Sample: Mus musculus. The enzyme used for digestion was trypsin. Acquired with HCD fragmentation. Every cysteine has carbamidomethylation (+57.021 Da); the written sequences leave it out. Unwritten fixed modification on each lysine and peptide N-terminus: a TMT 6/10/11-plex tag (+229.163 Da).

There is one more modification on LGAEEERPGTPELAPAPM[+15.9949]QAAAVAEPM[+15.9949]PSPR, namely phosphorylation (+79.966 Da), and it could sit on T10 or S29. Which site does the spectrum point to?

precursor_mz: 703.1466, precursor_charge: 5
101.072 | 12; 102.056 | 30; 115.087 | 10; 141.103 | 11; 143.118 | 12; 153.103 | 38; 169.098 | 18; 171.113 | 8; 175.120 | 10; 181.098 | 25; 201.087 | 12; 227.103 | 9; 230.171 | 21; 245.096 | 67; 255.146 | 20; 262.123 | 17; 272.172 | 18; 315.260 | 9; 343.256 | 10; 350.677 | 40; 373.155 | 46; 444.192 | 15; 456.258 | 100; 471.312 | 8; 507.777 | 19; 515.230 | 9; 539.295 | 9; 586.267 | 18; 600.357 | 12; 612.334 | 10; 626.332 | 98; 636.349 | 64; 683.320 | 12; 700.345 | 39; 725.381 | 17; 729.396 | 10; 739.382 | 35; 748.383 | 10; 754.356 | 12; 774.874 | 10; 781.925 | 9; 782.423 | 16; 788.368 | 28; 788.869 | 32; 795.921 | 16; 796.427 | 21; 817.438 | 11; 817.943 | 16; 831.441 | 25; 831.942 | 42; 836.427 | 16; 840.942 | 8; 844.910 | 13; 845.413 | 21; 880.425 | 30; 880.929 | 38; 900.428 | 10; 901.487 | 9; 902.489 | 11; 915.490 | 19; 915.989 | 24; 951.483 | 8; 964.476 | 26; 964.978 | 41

The evidence from y6^2+ at 350.677, y4 at 456.258 and y6 at 700.345 fits T10 and not S29. LGAEEERPGT[+79.9663]PELAPAPM[+15.9949]QAAAVAEPM[+15.9949]PSPR, modified at T10.

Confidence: 0.99
Fragment annotation: 175.12 -> y1, 272.17 -> y2, 456.26 -> y4, 700.35 -> y6, 350.68 -> y6^2+, 900.43 -> y8, 343.26 -> b1, 471.31 -> b3, 600.36 -> b4, 729.40 -> b5, 507.78 -> b7^2+, 788.37 -> b12^2+, 844.91 -> b13^2+, 880.43 -> b14^2+, 964.48 -> b16^2+, 255.15 -> y2-17, 539.30 -> y5-64, 586.27 -> y5-17, 636.35 -> y6-64, 683.32 -> y6-17, 836.43 -> y8-64, 626.33 -> b10-98^2+, 739.38 -> b12-98^2+, 795.92 -> b13-98^2+, 831.44 -> b14-98^2+, 915.49 -> b16-98^2+, 315.26 -> a1, 141.10 -> internal AP-28, 143.12 -> internal AV-28, 169.10 -> internal AP, 171.11 -> internal AV, 201.09 -> internal AE, 227.10 -> internal PE, 245.10 -> internal PM[+15.9949], 373.16 -> internal PM[+15.9949]Q, 444.19 -> internal APM[+15.9949]Q, 515.23 -> internal PM[+15.9949]QAA, 101.07 -> Imm-Q, 102.06 -> Imm-E, 230.17 -> cleaved tag, 788.87 -> b12^2+ M+1, 796.43 -> b13-98^2+ M+1, 831.94 -> b14-98^2+ M+1, 845.41 -> b13^2+ M+1, 880.93 -> b14^2+ M+1, 915.99 -> b16-98^2+ M+1, 964.98 -> b16^2+ M+1